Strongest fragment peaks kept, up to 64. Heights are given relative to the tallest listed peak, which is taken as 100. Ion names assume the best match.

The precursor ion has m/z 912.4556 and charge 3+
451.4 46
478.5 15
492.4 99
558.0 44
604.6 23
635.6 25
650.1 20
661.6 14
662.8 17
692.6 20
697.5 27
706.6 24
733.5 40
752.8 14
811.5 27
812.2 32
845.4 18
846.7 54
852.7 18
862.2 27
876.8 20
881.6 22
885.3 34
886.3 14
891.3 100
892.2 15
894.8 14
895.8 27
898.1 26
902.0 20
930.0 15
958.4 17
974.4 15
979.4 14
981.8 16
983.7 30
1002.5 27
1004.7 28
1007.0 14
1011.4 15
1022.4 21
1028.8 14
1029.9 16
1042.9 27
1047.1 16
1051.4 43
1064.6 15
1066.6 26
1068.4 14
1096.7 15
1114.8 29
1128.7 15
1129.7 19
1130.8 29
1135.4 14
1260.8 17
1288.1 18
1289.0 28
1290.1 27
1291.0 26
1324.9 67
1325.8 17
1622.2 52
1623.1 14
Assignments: b6(2+) 492.4, y11 1324.9, b5 846.7, y14 1622.2, b7(2+) 558.0, b4 733.5, b13(2+) 885.3, b6 983.7, b7 1114.8, y17(2+) 1002.5, y18(2+) 1066.6, b10(2+) 706.6, b3 604.6, b9(2+) 650.1, y11 13C 1325.8, b7-H2O 1096.7, y14 13C 1623.1
Possible peptides: {"[+304.2071]-LADELHMPSLPEMM[+15.9949]FGDNVLR": "low, 60%", "[+304.2071]-LADELHMPSLPEM[+15.9949]MFGDNVLR": "very low, 30%"}
From protein: TIP41-like protein (TIPRL, O75663)
Neutral mass: 2734.345 Da

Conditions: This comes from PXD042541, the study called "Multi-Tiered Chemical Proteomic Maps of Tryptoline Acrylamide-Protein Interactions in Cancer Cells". The sample was obtained from Homo sapiens. Human cancer cells treated with alkynylated stereoprobes; labelled proteins enriched and analysed by multiplexed chemoproteomic LC-MS/MS on Orbitrap Fusion/Eclipse. Sample details: strain: Ramos; material: cells. The proteins had been digested by trypsin. For these spectra the fragmentation method was CID. The fragment scans are low resolution (about ±0.5 m/z).